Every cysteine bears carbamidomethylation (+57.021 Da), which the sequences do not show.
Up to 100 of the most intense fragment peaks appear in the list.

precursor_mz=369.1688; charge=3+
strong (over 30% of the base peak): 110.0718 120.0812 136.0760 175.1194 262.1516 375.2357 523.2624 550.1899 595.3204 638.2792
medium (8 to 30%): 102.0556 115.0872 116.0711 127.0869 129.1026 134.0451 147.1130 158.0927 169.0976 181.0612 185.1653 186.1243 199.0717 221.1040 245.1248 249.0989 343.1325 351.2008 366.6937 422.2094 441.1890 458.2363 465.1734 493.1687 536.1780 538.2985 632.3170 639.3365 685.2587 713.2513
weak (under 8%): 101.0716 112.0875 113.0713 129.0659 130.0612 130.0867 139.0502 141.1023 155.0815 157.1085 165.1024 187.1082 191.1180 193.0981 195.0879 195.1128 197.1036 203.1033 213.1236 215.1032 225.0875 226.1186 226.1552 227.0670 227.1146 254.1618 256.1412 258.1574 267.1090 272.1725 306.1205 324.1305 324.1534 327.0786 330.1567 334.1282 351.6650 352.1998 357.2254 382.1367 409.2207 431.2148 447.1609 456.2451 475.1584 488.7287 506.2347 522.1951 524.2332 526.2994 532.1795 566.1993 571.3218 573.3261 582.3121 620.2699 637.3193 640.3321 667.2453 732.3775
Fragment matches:
- 175.1194: y(1)+ +R
- 262.1516: y(2)+ +S
- 375.2357: y(3)+ +I
- 538.2985: y(4)+ +Y
- 595.3204: y(5)+ +G
- 732.3775: y(6)+ +H
- 366.6937: y(6)++
- 431.2148: y(7)++ +E
- 488.7287: y(8)++ +D
- 157.1085: y(1)-H2O+
- 158.0927: y(1)-NH3+
- 245.1248: y(2)-NH3+
- 357.2254: y(3)-H2O+
- 422.2094: y(7)-H2O++
- 227.0670: b(2)-H2O+
- 493.1687: b(4)-H2O+
- 550.1899: b(5)-H2O+
- 713.2513: b(6)-H2O+
- 102.0556: a(1)+
- 195.0879: internal HG
- 249.0989: internal EH-H2O
- 267.1090: internal EH
- 306.1205: internal EHG-H2O
- 324.1305: internal EHG
- 382.1367: internal DEH
- 110.0718: immonium H
- 112.0875: immonium R-NH3
- 136.0760: immonium Y
Sequence: Q(+0.98)DEHGYISR (99%)
Modifications: deamidation on Q1
Formula: C46H68N14O18
Monoisotopic mass: 1104.4836 Da
Precursor mass error: +0.9 ppm
Bond coverage: 8 of 8
Protein's organism: Homo sapiens
Order not fixed by the main ion series: none

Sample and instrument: Derived from Homo sapiens. Sample details: material: stimulated saliva; extract: LysC and trypsin digest; method: nano-LC C18 reversed phase, Q Exactive HF, top12 DDA HCD. Proteolytic enzyme: trypsin. Fragmentation mode: HCD.